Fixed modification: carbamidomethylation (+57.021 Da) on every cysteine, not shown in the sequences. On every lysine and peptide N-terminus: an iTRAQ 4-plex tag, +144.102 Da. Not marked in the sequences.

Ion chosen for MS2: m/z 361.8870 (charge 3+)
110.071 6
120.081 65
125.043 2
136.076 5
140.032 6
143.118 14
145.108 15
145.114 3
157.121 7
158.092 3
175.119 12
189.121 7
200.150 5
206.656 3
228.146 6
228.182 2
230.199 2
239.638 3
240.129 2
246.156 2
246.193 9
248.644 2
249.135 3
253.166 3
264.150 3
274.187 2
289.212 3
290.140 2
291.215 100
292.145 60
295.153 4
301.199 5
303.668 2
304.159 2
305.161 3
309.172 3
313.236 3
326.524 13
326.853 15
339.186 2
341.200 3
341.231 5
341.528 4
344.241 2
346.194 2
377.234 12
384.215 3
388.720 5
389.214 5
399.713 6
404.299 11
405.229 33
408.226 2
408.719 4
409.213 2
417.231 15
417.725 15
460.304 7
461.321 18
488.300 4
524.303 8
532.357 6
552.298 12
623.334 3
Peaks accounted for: [(291.215, "y1+ +K"), (404.299, "y2+ +I"), (461.321, "y3+ +G"), (532.357, "y4+ +A"), (292.145, "b1+ +M[+15.9949]"), (405.229, "b2+ +I"), (552.298, "b3+ +F"), (623.334, "b4+ +A"), (274.187, "y1-NH3+"), (341.231, "b2-CH4SO+"), (488.300, "b3-CH4SO+"), (264.150, "a1+"), (377.234, "a2+"), (524.303, "a3+"), (120.081, "imm. F"), (145.108, "whole tag")]
First choice: M[+15.9949]IFAGIK
Assignment confidence: 99%
Molecular formula: C45[13C]6H86N10[15N]2O11S; Calculated monoisotopic mass: 1082.6402 Da; Observed mass: 1082.639 Da

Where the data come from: Species sampled: Mus musculus. Conditions of this sample: material: sperm; itraq mix: Cmtm4 knockout and wild type. Protease: trypsin. For these measurements the instrument was Q Exactive.